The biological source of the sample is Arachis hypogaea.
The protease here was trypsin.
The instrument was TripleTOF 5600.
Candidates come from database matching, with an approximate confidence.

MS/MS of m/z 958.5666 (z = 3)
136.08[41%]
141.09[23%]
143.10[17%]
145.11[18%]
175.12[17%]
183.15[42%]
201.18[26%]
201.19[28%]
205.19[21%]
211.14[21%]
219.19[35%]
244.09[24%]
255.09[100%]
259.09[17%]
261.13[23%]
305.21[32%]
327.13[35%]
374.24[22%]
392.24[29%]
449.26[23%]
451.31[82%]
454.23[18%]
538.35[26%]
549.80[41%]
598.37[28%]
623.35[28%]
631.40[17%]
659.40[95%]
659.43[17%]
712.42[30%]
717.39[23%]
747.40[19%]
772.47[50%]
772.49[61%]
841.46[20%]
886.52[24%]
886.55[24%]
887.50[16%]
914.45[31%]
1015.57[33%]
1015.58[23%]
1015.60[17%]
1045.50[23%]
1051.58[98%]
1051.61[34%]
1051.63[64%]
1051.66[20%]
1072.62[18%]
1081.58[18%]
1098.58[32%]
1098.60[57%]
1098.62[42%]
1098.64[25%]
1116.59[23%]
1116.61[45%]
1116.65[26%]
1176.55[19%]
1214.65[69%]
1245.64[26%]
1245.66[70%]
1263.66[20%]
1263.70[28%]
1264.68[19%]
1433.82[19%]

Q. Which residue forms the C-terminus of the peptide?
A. Lysine, symbol K.

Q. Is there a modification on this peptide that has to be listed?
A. Yes, it is modified: an iTRAQ 8-plex tag on the N-terminus and an iTRAQ 8-plex tag on K20.

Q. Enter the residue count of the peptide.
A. The peptide has 20 residues.

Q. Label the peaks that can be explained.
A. 136.08 is immonium Y, 305.21 is whole tag, 392.24 is b1+, 449.26 is b2+, 451.31 is y1+, 631.40 is a4+, 659.40 is b4+, 712.42 is y3+, 772.49 is b5+, 841.46 is y4+, 886.52 is b6+, 1015.57 is b7+, 1051.58 is y15++, 1051.61 is y6+, 1098.62 is b8-H2O+, 1116.61 is b8+, 1214.65 is y7+, 1245.66 is b9-H2O+, 1263.70 is b9+, 1433.82 is b11+

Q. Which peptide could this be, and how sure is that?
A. (+304.21)-SGPLLNETFLGLLYPIENFK(+304.21)
Confidence: 99%
Also possible: nothing close